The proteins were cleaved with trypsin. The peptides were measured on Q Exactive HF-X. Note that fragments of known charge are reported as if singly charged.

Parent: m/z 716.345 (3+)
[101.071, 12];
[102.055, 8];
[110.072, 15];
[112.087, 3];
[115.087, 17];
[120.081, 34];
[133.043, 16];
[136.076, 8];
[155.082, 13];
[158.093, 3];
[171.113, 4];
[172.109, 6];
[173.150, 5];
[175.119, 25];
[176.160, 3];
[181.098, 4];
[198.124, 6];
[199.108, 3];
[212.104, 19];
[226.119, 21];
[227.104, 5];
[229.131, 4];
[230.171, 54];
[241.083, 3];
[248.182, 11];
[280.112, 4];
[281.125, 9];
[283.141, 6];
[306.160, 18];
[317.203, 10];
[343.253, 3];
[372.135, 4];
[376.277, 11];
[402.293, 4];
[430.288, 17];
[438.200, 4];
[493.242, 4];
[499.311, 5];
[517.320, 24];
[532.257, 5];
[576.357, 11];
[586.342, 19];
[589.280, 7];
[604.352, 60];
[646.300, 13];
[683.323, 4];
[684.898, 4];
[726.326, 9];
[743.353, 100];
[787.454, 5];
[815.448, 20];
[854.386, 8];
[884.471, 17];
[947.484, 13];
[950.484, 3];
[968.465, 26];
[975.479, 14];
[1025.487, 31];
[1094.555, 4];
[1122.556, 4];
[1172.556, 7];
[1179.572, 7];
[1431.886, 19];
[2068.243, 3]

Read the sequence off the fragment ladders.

With m/z 716.345 and charge 3+, the precursor has a neutral mass of 2146.013 Da.

y ladder, read from the C-terminal end, beginning with water plus a proton (19.018):
y1 175.119: +156.101 = R
y2 306.160: +131.041 = M
y4 532.257: +226.097 = a gap that fits E + P (order open)
y5 589.280: +57.023 = G
y6 646.300: +57.020 = G
y7 743.353: +97.053 = P
y9 968.465: +225.112 = a gap that fits P + Q (order open)
y10 1025.487: +57.022 = G
y11 1172.556: +147.069 = F
MH+ exceeds the last y ion by 974.46, corresponding to a gap, not read here

Start at 1.007 (a proton) and follow the b series from the N-terminus:
b1 317.203: +316.196 = S with the terminal +229.16
b2 430.288: +113.085 = L/I
b3 517.320: +87.032 = S
b4 604.352: +87.032 = S
b6 815.448: +211.096 = a gap that fits N + P (order open)
b7 975.479: +160.031 = C(+57.02)
b8 1122.556: +147.077 = F
b9 1179.572: +57.016 = G

Reading, N- to C-terminus: (tmt)-SLSS<gap 211.096>C(cam)FG<gap 225.112>PGG<gap 226.097>MR (unresolved stretches are given as masses). L stands for leucine or isoleucine, which have the same mass.

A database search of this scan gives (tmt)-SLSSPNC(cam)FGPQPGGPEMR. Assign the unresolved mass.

- PN: calculated 211.096, observed 211.096
- PQ: calculated 225.111, observed 225.112
- PE: calculated 226.095, observed 226.097
The peptide's calculated mass is 2146.014 Da.

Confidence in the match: 99%
Ions assigned: 101.07 (Imm-Q), 102.06 (Imm-E), 112.09 (Imm-R-NH3), 120.08 (Imm-F), 133.04 (Imm-C(cam)), 155.08 (internal GP), 158.09 (y1-NH3), 175.12 (y1), 198.12 (internal PQ-CO), 199.11 (internal PE-CO), 212.10 (internal PN), 226.12 (internal PQ), 227.10 (internal PE), 230.17 (tag ion), 283.14 (internal GPQ), 306.16 (y2), 317.20 (b1), 372.14 (internal PNC(cam)), 402.29 (a2), 430.29 (b2), 438.20 (internal PGGPE), 499.31 (b3-H2O), 517.32 (b3), 532.26 (y4), 576.36 (a4), 586.34 (b4-H2O), 589.28 (y5), 604.35 (b4), 646.30 (y6), 726.33 (y7-NH3), 743.35 (y7), 787.45 (a6), 815.45 (b6), 854.39 (y8-NH3), 947.48 (a7), 968.47 (y9), 975.48 (b7), 1025.49 (y10), 1094.56 (a8), 1122.56 (b8), 1172.56 (y11), 1179.57 (b9)